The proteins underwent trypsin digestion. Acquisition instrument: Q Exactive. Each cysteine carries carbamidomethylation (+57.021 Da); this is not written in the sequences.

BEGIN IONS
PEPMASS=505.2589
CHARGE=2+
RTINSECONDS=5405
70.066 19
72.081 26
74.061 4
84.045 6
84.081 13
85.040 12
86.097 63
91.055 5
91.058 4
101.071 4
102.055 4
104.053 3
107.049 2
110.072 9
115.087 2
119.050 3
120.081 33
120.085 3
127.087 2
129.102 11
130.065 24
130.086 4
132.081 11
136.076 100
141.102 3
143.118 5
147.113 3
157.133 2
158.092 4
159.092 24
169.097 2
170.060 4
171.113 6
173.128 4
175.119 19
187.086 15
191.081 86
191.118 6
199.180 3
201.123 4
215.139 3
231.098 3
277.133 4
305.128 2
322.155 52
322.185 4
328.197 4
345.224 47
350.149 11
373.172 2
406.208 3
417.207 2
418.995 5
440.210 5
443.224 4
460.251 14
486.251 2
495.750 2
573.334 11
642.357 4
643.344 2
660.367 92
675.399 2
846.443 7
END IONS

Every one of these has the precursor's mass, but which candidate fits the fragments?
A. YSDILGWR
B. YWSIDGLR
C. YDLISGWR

Answer: B
Matched b and y ions: 2 for A, 7 for B and 2 for C.

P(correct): 99%
Peak assignments: 86.097 is imm L/I | 136.076 is imm Y | 143.118 is GL-CO internal | 158.092 is y1-NH3 | 159.092 is imm W | 171.113 is GL internal | 173.128 is SI-CO internal | 175.119 is y1 | 201.123 is SI internal | 322.155 is a2 | 328.197 is y3-NH3 | 345.224 is y3 | 350.149 is b2 | 373.172 is SIDG internal | 443.224 is y4-NH3 | 460.251 is y4 | 573.334 is y5 | 642.357 is y6-H2O | 643.344 is y6-NH3 | 660.367 is y6 | 846.443 is y7